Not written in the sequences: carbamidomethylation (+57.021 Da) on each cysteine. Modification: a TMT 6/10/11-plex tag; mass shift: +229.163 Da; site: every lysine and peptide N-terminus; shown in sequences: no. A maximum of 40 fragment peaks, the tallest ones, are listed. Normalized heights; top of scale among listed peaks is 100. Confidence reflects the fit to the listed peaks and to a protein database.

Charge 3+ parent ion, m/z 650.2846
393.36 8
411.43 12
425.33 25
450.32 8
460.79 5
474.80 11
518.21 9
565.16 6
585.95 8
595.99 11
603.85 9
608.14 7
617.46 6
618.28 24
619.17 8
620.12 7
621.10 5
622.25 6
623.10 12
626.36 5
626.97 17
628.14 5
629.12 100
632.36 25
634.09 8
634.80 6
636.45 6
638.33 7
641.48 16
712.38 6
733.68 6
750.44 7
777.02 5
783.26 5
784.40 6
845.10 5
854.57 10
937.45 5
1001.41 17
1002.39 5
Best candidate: DM[+15.9949]GYHVSMM[+15.9949]ADSTSR
P(correct): 85%
Also possible: DM[+15.9949]GYHVSM[+15.9949]MADSTSR - 15%
The site of the modification is ambiguous.
Modifications: oxidation on M2 and oxidation on M9
Formula: C75[13C]4H126N21[15N]O29S3
Calculated monoisotopic mass: 1947.8328 Da
Intensity explained: 28%
From protein: V-type proton ATPase catalytic subunit A (Atp6v1a, P50516)
Residues: 339-353
Precursor neutral mass: 1947.832 Da
Ions assigned (top candidate):
ion	m/z
y4	450.32
y6	636.45
y7	783.26
y9	1001.41
b4	712.38
b5++	425.33
b6++	474.80
b7++	518.21
b11++	750.44
y6-H2O	618.28
y6-H2O M+1	619.17
y9 M+1	1002.39

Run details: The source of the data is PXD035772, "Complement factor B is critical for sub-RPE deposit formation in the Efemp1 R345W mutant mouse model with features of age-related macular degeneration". Species sampled: Mus musculus. Protease: trypsin. Acquisition: CID on Orbitrap Fusion Lumos. Fragment tolerance: 0.5 m/z.